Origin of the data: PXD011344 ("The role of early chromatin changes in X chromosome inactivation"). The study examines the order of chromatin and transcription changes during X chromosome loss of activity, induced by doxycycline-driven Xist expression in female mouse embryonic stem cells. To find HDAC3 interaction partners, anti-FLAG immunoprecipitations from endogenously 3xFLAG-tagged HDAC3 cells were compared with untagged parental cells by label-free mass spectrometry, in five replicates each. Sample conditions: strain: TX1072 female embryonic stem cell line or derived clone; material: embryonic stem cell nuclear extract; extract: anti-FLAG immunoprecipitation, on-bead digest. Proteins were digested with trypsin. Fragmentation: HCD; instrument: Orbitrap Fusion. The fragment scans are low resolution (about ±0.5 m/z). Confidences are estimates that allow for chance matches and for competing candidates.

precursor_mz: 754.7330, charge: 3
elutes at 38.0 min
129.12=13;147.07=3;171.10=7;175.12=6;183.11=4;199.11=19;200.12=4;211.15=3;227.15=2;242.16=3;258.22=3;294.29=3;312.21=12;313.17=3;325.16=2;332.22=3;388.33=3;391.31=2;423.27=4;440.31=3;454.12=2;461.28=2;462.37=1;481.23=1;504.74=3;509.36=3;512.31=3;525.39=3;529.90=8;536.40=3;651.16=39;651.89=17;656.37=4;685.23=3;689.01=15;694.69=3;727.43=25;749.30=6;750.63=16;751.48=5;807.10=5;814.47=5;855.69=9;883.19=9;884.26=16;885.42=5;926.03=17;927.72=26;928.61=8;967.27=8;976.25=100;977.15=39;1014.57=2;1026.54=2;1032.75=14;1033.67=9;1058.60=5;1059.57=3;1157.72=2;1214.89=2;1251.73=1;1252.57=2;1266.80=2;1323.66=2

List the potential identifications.
TPLPSGPTPLQDGSASAPGTVRR, probability 0.99

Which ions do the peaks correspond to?
  175.12 y1
  685.23 y6
  1058.60 y11
  529.90 y11^2
  504.74 y15^3
  807.10 y16^2
  855.69 y17^2
  884.26 y18^2
  927.72 y19^2
  976.25 y20^2
  1032.75 y21^2
  689.01 y21^3
  199.11 b2
  312.21 b3
  294.29 b3-18
  171.10 a2
  525.39 a6
  651.16 y13^2 or y20^3
  1059.57 y11 13C

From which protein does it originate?
Rho guanine nucleotide exchange factor 15 (Arhgef15, Q5FWH6), residues 129 to 151.